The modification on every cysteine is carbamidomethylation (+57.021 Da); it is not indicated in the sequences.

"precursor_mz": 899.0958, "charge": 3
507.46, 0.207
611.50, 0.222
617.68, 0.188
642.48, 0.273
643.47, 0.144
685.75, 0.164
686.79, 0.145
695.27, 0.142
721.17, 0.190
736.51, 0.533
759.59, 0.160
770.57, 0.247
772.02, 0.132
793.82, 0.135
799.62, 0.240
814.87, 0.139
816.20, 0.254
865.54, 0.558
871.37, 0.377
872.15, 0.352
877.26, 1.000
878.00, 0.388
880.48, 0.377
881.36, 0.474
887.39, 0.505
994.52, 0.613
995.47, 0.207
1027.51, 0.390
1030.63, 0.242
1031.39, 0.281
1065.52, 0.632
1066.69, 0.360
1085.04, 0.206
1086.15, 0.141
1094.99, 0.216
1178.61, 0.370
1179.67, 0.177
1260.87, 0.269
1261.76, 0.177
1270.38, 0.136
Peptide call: RLQEDKEQM[+31.9898]AQQLAEETQGFQR
Match confidence: leaning
Peaks accounted for: 507.46 [y4], 642.48 [b5], 643.47 [b5 M+1], 685.75 [y17(3+)], 736.51 [y6], 759.59 [b12(2+)], 770.57 [b6], 816.20 [b13(2+)], 865.54 [y7], 994.52 [y8], 995.47 [y8 M+1], 1027.51 [y17(2+) or b8], 1031.39 [b17(2+)], 1065.52 [y9], 1066.69 [y9 M+1], 1085.04 [y18(2+)], 1094.99 [b18(2+)], 1178.61 [y10], 1179.67 [y10 M+1], 1270.38 [y21(2+)]

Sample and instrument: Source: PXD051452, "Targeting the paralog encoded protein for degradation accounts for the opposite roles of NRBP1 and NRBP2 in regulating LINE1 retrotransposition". The sample is from Homo sapiens. Sample conditions: strain: MCF-7; material: cells; extract: immunoprecipitate, in-gel trypsin digest. Peptides were produced with trypsin as the protease. Fragments were measured at unit resolution, so match them within 0.5 m/z.